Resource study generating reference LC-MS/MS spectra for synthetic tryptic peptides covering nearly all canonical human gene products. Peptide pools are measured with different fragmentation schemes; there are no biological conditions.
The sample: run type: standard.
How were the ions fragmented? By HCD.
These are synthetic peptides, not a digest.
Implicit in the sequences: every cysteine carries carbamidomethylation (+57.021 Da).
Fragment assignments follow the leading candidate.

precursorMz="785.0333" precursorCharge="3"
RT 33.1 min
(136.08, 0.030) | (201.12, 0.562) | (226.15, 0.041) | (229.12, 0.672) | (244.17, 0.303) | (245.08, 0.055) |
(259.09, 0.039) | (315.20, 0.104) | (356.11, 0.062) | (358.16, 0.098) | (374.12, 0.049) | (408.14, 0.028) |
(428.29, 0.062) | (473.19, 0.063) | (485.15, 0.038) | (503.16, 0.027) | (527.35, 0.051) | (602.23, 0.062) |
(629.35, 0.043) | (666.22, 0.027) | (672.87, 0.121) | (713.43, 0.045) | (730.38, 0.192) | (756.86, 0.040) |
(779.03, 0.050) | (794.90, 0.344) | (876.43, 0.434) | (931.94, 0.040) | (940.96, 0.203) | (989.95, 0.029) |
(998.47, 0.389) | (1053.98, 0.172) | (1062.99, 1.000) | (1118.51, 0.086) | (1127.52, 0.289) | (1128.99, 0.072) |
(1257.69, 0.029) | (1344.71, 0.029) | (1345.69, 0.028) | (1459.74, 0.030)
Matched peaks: 244.17 (y2) | 315.20 (y3) | 428.29 (y4) | 527.35 (y5) | 713.43 (y6) | 1257.69 (y11) | 629.35 (y11++) | 1344.71 (y12) | 672.87 (y12++) | 730.38 (y13++) | 794.90 (y14++) | 876.43 (y15++) | 940.96 (y16++) | 998.47 (y17++) | 1062.99 (y18++) | 1127.52 (y19++) | 229.12 (b2) | 358.16 (b3) | 473.19 (b4) | 602.23 (b5) | 226.15 (y2-H2O) | 931.94 (y16-H2O++) | 989.95 (y17-NH3++) | 1053.98 (y18-H2O++) | 1118.51 (y19-H2O++) | 201.12 (a2) | 779.03 (precursor-H2O+++) | 245.08 (int ED) | 259.09 (int EE) | 356.11 (int EED-H2O) | 374.12 (int EED) | 408.14 (int DEY) | 503.16 (int EEDE) | 136.08 (imm Y)
Possible identities:
  VEEDEYEDSSSNQKWVLAPK 99%
Modifications: none
Intensity explained: 96%
Bonds covered: 14 of 19
Order not shown by the fragments: S10-K14, P19-K20